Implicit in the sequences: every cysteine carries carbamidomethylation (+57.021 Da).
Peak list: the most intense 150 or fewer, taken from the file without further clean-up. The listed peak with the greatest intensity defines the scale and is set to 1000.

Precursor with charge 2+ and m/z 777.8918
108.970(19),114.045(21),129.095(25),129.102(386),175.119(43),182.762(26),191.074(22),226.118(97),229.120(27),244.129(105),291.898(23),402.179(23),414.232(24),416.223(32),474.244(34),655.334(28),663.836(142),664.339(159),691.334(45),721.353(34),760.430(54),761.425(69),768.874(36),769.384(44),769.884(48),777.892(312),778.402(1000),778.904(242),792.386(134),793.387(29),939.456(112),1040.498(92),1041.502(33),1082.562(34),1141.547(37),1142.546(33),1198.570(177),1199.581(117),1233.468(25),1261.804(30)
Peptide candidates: {"LDKGTTFTSSTGPSR": 0.99}
Molecular formula: C65H107N19O25; Mass error: +0.3 ppm; Explained intensity: 46%; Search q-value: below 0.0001; From protein: MAM and LDL-receptor class A domain-containing protein 1 (TRIADDRAFT_59472, B3S5T8); Neutral mass: 1553.769 Da
Annotated peaks:
y1 175.119
b2 229.120
internal DK 244.129
b4 414.232
y4 416.223
y13-NH3²⁺ 655.334
y13²⁺ 663.836
y13²⁺ isotope 664.339
y7 691.334
y14²⁺ 721.353
p-H2O²⁺ 768.874
p-NH3²⁺ 769.384
p-NH3²⁺ isotope 769.884
p²⁺ 777.892
y8 792.386
y8 isotope 793.387
y9 939.456
y10 1040.498
y10 isotope 1041.502
y11 1141.547
y11 isotope 1142.546
y12 1198.570
y12 isotope 1199.581

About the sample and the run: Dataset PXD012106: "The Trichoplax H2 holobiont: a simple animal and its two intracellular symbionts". The sample under study is from Trichoplax sp. H2. The sample: material: whole animals. The proteins had been digested by trypsin. Mass spectrometer Q Exactive, fragmentation HCD.